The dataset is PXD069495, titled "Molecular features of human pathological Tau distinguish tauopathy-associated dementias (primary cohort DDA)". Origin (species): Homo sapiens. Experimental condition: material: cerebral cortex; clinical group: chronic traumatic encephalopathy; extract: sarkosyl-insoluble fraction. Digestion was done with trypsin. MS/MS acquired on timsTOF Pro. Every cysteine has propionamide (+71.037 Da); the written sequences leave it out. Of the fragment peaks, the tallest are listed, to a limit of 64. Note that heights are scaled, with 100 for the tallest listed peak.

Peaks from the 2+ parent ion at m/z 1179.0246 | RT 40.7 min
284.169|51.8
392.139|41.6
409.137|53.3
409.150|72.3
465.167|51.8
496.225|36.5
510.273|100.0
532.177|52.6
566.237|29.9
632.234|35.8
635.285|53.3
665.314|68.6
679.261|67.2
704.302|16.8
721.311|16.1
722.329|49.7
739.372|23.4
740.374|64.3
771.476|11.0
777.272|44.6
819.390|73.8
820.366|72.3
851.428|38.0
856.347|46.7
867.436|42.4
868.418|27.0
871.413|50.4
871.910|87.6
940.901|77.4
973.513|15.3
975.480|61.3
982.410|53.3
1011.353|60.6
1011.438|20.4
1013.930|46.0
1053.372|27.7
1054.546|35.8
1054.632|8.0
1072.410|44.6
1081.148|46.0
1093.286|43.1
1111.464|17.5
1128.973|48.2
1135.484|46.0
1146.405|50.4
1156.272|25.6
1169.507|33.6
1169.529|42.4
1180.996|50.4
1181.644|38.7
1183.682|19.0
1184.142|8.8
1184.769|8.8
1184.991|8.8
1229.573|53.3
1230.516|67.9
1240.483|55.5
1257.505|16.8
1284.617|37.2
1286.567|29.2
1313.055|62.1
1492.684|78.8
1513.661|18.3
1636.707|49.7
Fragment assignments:
510.273	y_4
739.372	y_6 +TQ
868.418	y_7 +Q[+0.9840]
665.314	y_11^2+
1492.684	y_12 +Y
1636.707	y_14 +GS
940.901	y_16^2+ +DE
721.311	b_6
1013.930	y_17-NH3^2+
1111.464	b_10-H2O
Plausible peptides:
* VDVYDEGSYTCSVQ[+0.9840]TQHEPK, 0.30
* VDVYDEGSYTCSVQTQHEPK at M+1, 0.10
* VDVYDEGSYTCSVQTQ[+0.9840]HEPK, 0.10
Neutral mass: 2356.035 Da